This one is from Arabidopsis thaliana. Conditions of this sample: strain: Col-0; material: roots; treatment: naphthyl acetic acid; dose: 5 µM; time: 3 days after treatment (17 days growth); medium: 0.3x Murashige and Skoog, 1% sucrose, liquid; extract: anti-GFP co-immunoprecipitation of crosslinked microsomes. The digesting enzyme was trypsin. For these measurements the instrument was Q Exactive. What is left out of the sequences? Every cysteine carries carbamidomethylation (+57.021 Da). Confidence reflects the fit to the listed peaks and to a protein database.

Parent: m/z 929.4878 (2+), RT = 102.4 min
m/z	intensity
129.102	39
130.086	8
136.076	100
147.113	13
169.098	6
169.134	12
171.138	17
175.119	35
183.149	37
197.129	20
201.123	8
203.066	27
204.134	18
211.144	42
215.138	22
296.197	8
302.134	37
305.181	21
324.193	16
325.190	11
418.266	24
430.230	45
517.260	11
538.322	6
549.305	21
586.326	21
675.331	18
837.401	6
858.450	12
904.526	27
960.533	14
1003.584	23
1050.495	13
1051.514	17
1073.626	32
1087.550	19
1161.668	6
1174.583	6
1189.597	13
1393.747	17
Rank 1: SDVYSFGVVILEMLTGK 99%
Molecular formula: C85H136N18O26S; Theoretical neutral mass: 1856.9594 Da; Explained intensity: 39%; Order not fixed by the main ion series: S1-D2, Y4-V8, V9-E12
Explained peaks: 147.113 = y1, 204.134 = y2, 305.181 = y3, 418.266 = y4, 549.305 = y5, 1003.584 = y9, 203.066 = b2, 302.134 = b3, 129.102 = y1-18, 130.086 = y1-17, 136.076 = imm. Y